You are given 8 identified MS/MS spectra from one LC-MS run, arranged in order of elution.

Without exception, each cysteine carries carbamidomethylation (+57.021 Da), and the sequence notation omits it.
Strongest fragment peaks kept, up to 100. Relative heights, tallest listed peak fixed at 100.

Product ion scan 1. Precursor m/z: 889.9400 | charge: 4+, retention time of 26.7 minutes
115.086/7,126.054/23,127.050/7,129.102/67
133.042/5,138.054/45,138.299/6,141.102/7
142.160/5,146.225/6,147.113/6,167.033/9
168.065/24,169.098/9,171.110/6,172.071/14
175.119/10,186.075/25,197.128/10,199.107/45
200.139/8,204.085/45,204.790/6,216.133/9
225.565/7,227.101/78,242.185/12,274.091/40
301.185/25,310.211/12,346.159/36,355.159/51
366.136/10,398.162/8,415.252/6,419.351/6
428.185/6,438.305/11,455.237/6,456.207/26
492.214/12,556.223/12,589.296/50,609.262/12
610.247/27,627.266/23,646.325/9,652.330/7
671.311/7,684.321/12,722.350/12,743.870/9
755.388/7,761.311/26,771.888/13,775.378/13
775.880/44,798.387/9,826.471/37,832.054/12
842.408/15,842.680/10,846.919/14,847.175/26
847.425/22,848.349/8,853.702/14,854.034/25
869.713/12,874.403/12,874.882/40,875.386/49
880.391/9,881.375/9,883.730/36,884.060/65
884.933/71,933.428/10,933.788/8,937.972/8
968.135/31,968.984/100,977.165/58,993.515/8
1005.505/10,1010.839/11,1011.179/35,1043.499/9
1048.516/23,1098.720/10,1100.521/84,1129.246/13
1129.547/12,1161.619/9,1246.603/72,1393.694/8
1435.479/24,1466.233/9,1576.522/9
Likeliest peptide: GNPEQTPVLKPEEEAPAPEVGASKPEGIDSRPET as its M+1 isotope - 90%
Interpreted peaks: 172.071 b2; 310.211 int(PVL); 346.159 y3; 355.159 int(PEQ); 398.162 b4; 438.305 int(PVLK); 456.207 int(PEQT); 556.223 int(PEEEA); 589.296 y5; 609.262 b6-H2O; 610.247 b6-NH3; 627.266 b6; 646.325 y19^3+; 652.330 int(PEQTPV); 722.350 y14^2+; 771.888 y15^2+; 846.919 y32^4+; 847.175 y32^4+ iso1; 847.425 y32^4+ iso2; 884.933 y17^2+; 968.984 y19^2+; 977.165 y28^3+; 1010.839 y29^3+; 1011.179 y29^3+ iso1; 1048.516 b20-NH3^2+; 1100.521 y10; 1161.619 b11; 1246.603 y24^2+

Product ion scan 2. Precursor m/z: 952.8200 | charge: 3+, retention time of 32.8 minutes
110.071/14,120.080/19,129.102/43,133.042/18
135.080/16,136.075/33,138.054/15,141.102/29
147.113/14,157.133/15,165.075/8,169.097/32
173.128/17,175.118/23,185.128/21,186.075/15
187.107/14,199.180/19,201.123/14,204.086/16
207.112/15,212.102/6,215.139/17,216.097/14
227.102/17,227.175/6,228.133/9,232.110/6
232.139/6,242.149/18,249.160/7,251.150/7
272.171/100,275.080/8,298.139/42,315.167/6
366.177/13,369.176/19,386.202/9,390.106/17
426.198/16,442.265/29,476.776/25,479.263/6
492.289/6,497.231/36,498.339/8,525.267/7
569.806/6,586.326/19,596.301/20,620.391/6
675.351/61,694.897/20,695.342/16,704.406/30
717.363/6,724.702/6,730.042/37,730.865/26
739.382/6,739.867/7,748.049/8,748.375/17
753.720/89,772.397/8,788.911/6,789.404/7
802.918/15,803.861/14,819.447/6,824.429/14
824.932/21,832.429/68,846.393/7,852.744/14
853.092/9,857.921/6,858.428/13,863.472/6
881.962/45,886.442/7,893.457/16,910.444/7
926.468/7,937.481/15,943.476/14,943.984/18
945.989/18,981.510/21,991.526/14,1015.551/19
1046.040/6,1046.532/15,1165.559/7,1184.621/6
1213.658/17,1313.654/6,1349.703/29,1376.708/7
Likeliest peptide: LGDLQAAPEAQVSVQPNFQQDKFLGR - 90%
Interpreted peaks: 120.080 imm F; 175.118 y1; 232.139 y2; 298.139 int(APE); 315.167 int(QVS); 369.176 int(AAPE); 386.202 int(AQVS); 426.198 int(PEAQ); 492.289 y4; 525.267 int(PEAQV); 569.806 y9^2+; 620.391 y5; 675.351 y11^2+; 730.865 y12-NH3^2+; 739.382 y12^2+; 788.911 y13^2+; 832.429 y14^2+; 863.472 y7; 881.962 y15^2+; 937.481 y16-NH3^2+; 945.989 y16^2+; 981.510 y17^2+; 991.526 y8; 1046.040 y18^2+; 1349.703 y11

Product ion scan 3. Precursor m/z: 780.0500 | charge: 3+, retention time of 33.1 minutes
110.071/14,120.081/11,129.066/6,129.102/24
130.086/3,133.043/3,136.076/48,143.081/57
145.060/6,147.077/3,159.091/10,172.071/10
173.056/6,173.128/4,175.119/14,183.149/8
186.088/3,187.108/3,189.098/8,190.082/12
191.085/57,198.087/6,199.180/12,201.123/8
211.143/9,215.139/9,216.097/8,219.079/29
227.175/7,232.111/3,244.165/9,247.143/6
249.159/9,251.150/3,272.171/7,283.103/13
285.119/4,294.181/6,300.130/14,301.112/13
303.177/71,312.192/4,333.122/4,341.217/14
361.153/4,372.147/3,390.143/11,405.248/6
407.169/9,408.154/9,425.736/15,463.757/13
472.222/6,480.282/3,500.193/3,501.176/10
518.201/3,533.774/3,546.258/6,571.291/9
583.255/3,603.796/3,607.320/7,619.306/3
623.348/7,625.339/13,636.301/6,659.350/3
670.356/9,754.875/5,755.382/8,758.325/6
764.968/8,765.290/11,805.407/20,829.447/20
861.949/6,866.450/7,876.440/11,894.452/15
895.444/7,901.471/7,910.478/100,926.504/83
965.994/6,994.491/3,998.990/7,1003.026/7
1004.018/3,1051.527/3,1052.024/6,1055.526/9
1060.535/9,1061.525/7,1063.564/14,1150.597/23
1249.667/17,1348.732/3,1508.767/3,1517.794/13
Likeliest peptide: SMNGQPLTCVVSHPGLLQDQR as its M+1 isotope - 85%
Interpreted peaks: 110.071 imm H; 133.043 imm C(cam); 172.071 int(NG); 175.119 y1; 183.149 int(PL-CO); 186.088 int(GQ); 187.108 int(VS); 191.085 a2; 199.180 int(LL-CO); 211.143 int(PL); 215.139 int(LT); 219.079 b2; 227.175 int(LL); 294.181 int(PLT-H2O); 300.130 int(NGQ); 303.177 y2; 312.192 int(PLT); 333.122 b3; 361.153 int(TCV); 390.143 b4; 463.757 y8^2+; 472.222 int(PLTC); 500.193 b5-H2O; 501.176 b5-NH3; 518.201 b5; 546.258 y4; 571.291 int(PLTCV); 625.339 y11^2+; 659.350 y5; 670.356 int(PLTCVV); 805.407 y14^2+; 829.447 y7; 861.949 y15^2+; 901.471 y16-H2O^2+; 910.478 y16^2+; 926.504 y8; 965.994 y17-NH3^2+; 1003.026 y18^2+; 1051.527 y19-NH3^2+; 1052.024 y19-NH3^2+ iso1; 1063.564 y9; 1150.597 y10; 1249.667 y11; 1348.732 y12; 1508.767 y13

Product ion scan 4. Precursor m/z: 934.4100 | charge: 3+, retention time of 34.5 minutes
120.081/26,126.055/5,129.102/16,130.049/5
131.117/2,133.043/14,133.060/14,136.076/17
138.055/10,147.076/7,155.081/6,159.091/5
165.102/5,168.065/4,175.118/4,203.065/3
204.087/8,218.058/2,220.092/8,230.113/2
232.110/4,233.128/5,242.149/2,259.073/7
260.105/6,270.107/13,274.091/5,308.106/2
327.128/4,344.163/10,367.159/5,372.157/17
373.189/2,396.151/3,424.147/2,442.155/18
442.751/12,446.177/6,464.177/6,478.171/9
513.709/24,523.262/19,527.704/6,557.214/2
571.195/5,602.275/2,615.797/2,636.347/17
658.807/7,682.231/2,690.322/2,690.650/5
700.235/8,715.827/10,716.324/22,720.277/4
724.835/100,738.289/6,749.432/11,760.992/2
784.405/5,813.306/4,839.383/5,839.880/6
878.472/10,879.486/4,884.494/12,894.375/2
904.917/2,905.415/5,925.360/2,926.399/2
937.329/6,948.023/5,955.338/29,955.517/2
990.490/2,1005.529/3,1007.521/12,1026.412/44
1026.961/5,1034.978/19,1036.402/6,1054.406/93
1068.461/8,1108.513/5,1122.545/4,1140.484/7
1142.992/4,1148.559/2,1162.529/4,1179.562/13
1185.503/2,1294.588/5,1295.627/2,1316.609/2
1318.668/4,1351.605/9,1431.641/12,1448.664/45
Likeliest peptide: (+42.01)-EKECREYCGVPGDGDEELLRFSN - 98%
Interpreted peaks: 120.081 imm F; 133.043 imm C(cam); 133.060 y1; 136.076 imm Y; 203.065 y2-NH3; 220.092 y2; 270.107 int(PGD); 327.128 int(PGDG); 367.159 y3; 442.155 int(PGDGD); 446.177 int(ECR); 523.262 y4; 571.195 int(PGDGDE); 636.347 y5; 715.827 y13-H2O^2+; 716.324 y13-NH3^2+; 724.835 y13^2+; 749.432 y6; 878.472 y7; 990.490 y8-NH3; 1007.521 y8; 1122.545 y9; 1162.529 y10-NH3; 1179.562 y10; 1294.588 y11; 1351.605 y12; 1431.641 y13-NH3; 1448.664 y13

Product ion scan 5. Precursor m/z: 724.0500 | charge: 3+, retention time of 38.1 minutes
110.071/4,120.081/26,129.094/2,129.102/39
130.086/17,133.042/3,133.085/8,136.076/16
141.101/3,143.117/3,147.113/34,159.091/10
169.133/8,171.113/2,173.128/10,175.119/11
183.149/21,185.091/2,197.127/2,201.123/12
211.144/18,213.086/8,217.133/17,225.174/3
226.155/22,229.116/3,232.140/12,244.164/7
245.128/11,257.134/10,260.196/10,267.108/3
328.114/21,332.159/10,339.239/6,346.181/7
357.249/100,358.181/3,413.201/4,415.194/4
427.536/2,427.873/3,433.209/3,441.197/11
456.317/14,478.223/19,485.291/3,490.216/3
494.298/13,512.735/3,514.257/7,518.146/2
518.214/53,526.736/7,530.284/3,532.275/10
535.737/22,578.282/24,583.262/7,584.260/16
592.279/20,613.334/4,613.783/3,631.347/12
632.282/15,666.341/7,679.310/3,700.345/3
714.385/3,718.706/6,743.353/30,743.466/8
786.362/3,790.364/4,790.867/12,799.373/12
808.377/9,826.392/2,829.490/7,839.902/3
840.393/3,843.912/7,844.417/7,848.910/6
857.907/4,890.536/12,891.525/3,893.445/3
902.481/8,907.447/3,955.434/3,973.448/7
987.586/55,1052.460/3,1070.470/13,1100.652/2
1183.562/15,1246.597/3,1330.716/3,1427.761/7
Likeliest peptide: (+43.01)-GRTCPKPDDLPFSTVVPLK - 99%
Interpreted peaks: 120.081 imm F; 129.102 y1-H2O; 130.086 y1-NH3; 133.042 imm C(cam); 147.113 y1; 169.133 int(VP-CO); 173.128 int(TV-CO); 183.149 int(LP-CO); 185.091 int(PD-CO); 197.127 int(VP); 201.123 int(TV); 211.144 int(LP); 213.086 int(PD); 217.133 int(PF-CO); 226.155 int(PK); 229.116 int(DL); 245.128 int(PF); 257.134 b2; 260.196 y2; 328.114 int(PDD); 332.159 int(PFS); 339.239 y3-H2O; 357.249 y3; 358.181 b3; 433.209 int(PFST); 441.197 int(PDDL); 456.317 y4; 478.223 b8^2+; 485.291 y9-H2O^2+; 490.216 a4; 494.298 y9^2+; 518.214 b4; 526.736 b9-H2O^2+; 532.275 int(PFSTV); 535.737 b9^2+; 592.279 b10^2+; 631.347 int(PFSTVV); 632.282 b11-NH3^2+; 666.341 int(PKPDDL); 714.385 y13^2+; 743.353 b6; 743.466 y7; 799.373 b14-H2O^2+; 808.377 b14^2+; 848.910 b15-H2O^2+; 857.907 b15^2+; 890.536 y8; 907.447 b16^2+; 955.434 b8; 987.586 y9; 1052.460 b9-H2O; 1070.470 b9; 1100.652 y10; 1183.562 b10; 1330.716 y12; 1427.761 y13

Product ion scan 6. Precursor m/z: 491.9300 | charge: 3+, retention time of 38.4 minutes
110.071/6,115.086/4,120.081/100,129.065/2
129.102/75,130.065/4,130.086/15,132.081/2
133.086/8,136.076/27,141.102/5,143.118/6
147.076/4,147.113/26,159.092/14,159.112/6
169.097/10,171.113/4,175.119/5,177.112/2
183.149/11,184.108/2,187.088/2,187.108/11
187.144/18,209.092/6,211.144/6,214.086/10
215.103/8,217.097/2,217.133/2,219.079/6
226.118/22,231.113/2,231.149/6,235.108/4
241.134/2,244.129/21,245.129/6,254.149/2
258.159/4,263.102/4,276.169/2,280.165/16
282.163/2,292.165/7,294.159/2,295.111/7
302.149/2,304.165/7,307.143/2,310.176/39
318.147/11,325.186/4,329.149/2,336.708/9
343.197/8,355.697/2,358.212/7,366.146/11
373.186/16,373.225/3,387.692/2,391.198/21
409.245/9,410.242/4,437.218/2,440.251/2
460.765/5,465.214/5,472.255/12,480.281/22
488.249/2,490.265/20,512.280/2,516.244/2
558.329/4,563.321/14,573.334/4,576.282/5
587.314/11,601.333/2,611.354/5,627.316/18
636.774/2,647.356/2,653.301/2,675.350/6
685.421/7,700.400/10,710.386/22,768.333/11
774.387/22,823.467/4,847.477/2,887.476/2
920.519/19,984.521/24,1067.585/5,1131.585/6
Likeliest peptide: VDKFPLFM(+15.99)AVYK - 99%
Interpreted peaks: 120.081 imm F; 129.102 y1-H2O; 130.086 y1-NH3; 136.076 imm Y; 143.118 int(AV-CO); 147.076 y2-NH3^2+; 147.113 y1; 171.113 int(AV); 183.149 int(PL-CO); 187.108 a2; 211.144 int(PL); 215.103 b2; 217.133 int(FP-CO); 219.079 int(M(+15.99)A); 244.129 int(DK); 245.129 int(FP); 276.169 int(KF); 292.165 y2-H2O; 294.159 b5^2+; 295.111 int(FM(+15.99)); 310.176 y2; 318.147 int(M(+15.99)AV); 325.186 b3-H2O; 343.197 b3; 355.697 y6-CH4SO^2+; 358.212 int(FPL); 366.146 int(FM(+15.99)A); 373.225 int(KFP); 387.692 y6^2+; 391.198 int(DKF); 409.245 y3; 465.214 int(FM(+15.99)AV); 472.255 b4-H2O; 480.281 y4; 488.249 int(DKFP); 490.265 b4; 563.321 y5-CH4SO; 576.282 int(PLFM(+15.99)A); 587.314 b5; 627.316 y5; 675.350 int(PLFM(+15.99)AV); 700.400 b6; 710.386 y6-CH4SO; 774.387 y6; 823.467 y7-CH4SO; 847.477 b7; 887.476 y7; 920.519 y8-CH4SO; 984.521 y8; 1067.585 y9-CH4SO; 1131.585 y9

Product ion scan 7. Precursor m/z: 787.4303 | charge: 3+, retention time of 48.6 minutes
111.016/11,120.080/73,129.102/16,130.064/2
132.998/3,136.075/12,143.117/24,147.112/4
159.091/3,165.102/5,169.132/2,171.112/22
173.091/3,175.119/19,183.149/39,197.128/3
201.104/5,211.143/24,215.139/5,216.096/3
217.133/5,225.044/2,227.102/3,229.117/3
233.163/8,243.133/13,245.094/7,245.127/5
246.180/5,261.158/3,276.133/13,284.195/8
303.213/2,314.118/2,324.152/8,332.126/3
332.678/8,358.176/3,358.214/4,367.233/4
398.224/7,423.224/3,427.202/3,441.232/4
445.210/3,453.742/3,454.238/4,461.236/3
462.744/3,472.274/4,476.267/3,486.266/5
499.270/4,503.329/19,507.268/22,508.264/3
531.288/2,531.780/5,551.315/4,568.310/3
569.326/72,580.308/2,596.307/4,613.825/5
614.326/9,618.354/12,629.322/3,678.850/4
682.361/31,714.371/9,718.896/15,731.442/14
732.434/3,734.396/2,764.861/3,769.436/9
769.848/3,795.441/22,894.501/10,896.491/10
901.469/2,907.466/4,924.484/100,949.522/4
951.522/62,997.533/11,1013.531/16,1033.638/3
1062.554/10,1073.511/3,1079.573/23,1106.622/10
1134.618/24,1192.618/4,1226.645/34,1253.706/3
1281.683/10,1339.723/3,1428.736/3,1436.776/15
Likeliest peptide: (+43.01)-GTRPINLEPIFQGYIDSLKR - 99%
Interpreted peaks: 120.080 imm F; 136.075 imm Y; 175.119 y1; 183.149 int(PI-CO); 211.143 int(PI); 215.139 int(LE-CO); 227.102 int(EP); 229.117 int(ID); 233.163 int(IF-CO); 243.133 int(LE); 261.158 int(IF); 276.133 int(FQ); 303.213 y2; 332.678 b6-H2O^2+; 358.176 b3; 398.224 b7^2+; 453.742 b8-H2O^2+; 454.238 b8-NH3^2+; 462.744 b8^2+; 476.267 y8^2+; 486.266 int(PIFQ); 503.329 y4; 531.288 y9-H2O^2+; 531.780 y9-NH3^2+; 568.310 b5; 613.825 y10^2+; 618.354 y5; 682.361 b6; 718.896 y12^2+; 731.442 y6; 795.441 b7; 894.501 y7; 896.491 a8; 907.466 b8-NH3; 924.484 b8; 951.522 y8; 1062.554 y9-NH3; 1079.573 y9; 1106.622 a10; 1134.618 b10; 1226.645 y10; 1281.683 b11; 1339.723 y11; 1436.776 y12

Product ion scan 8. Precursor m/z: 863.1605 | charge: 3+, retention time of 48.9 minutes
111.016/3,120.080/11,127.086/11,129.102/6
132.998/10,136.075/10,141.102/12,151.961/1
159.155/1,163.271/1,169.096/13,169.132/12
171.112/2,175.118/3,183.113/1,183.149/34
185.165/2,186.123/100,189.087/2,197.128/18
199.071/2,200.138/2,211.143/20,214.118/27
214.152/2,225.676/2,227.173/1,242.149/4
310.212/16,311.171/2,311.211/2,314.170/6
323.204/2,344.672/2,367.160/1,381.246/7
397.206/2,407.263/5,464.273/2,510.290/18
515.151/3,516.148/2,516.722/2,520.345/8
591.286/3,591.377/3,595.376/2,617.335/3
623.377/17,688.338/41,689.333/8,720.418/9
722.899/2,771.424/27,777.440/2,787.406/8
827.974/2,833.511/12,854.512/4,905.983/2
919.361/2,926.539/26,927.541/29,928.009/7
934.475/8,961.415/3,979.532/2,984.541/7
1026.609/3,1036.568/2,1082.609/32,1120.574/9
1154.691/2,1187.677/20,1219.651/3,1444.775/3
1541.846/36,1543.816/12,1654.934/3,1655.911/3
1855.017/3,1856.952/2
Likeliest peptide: NVPLPVIAELPPKVSVFVPPRDGF - 99%
Interpreted peaks: 120.080 imm F; 169.132 int(VP-CO); 183.149 int(PL-CO); 186.123 a2; 197.128 int(VP); 211.143 int(PL); 214.118 b2; 310.212 int(VPL); 311.171 b3; 314.170 int(IAE); 344.672 y6^2+; 381.246 int(PVIA); 407.263 int(VPLP); 510.290 int(PVIAE); 520.345 int(PLPVI); 591.286 y5; 623.377 int(PVIAEL); 688.338 y6; 722.899 y13^2+; 771.424 y14^2+; 787.406 y7; 827.974 y15^2+; 928.009 y17^2+; 934.475 y8; 984.541 y18^2+; 1082.609 y20^2+; 1120.574 y10; 1187.677 y22^2+; 1219.651 y11; 1444.775 y13; 1541.846 y14; 1654.934 y15; 1855.017 y17

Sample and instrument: The sample comes from Homo sapiens. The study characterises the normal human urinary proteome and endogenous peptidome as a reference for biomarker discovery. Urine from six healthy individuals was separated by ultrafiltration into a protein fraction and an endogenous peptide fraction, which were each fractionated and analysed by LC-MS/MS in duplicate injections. Sample conditions: material: urine; clinical group: healthy; extract: protein fraction (ultrafiltration retentate, digested); fraction: fraction 6; method: LC-MS/MS, Q Exactive. Fragmentation method: HCD.